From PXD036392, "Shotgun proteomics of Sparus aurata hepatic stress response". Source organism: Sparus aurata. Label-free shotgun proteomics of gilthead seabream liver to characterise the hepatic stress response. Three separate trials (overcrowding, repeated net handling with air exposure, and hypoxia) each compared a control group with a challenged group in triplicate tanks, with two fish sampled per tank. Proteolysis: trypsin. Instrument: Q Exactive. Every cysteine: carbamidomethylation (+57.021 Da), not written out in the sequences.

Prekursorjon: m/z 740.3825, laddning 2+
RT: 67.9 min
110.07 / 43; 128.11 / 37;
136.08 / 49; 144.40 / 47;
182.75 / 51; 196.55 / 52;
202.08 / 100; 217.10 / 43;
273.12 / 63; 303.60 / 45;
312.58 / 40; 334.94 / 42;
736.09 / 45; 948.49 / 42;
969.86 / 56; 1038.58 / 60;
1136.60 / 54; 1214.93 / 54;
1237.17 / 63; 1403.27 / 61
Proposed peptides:
  SNAAAYLQHLTYK, probable
Formula: C67H102N18O20
Calculated monoisotopic mass: 1478.7518 Da
Explained intensity: 29%
Backbone bonds with an ion: 3 of 12
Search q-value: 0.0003
Species: Sparus aurata
Precursor neutral mass: 1478.750 Da
Fragment matches: y9 = 1136.60; b2 = 202.08; b3 = 273.12; imm H = 110.07; imm Y = 136.08